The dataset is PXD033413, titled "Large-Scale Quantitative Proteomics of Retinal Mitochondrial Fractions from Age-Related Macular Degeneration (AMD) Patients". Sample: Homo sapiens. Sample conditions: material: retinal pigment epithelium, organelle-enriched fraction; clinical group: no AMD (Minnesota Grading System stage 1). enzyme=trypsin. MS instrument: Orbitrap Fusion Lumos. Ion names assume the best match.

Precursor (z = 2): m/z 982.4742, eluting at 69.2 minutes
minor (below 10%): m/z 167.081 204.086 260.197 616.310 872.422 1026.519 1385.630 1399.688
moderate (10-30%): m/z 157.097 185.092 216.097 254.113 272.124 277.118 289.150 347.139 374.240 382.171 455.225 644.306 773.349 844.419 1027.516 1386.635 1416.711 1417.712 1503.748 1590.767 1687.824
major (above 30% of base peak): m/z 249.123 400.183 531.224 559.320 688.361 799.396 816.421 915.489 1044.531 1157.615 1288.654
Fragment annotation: 157.097 PS-CO internal | 167.081 PS-H2O internal | 185.092 PS internal | 216.097 SQ internal | 249.123 a2 | 254.113 PSS-H2O internal | 260.197 y2 | 272.124 PSS internal | 277.118 b2 | 347.139 SQM internal | 374.240 y3 | 400.183 PSSQ internal | 531.224 PSSQM internal | 559.320 y5 | 644.306 PSSQMI internal | 688.361 y6 | 799.396 y7-NH3 | 816.421 y7 | 844.419 y15²⁺ | 915.489 y8 | 1026.519 y9-H2O | 1044.531 y9 | 1157.615 y10 | 1288.654 y11 | 1399.688 y12-NH3 | 1416.711 y12 | 1417.712 y12 M+1 | 1503.748 y13 | 1590.767 y14 | 1687.824 y15
Match: FEPSSQMIEVQEGQNLK
Chance of being right: 99%
Runners-up: nothing close
Modifications: none | Elemental formula: C84H134N22O30S | Calculated mass: 1962.9357 Da | Error: -0.9 ppm | Intensity explained: 88% | Cleavages seen: 13 of 16 | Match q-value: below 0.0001 | Residues whose order the peaks leave open: F1-E2, G13-Q14, L16-K17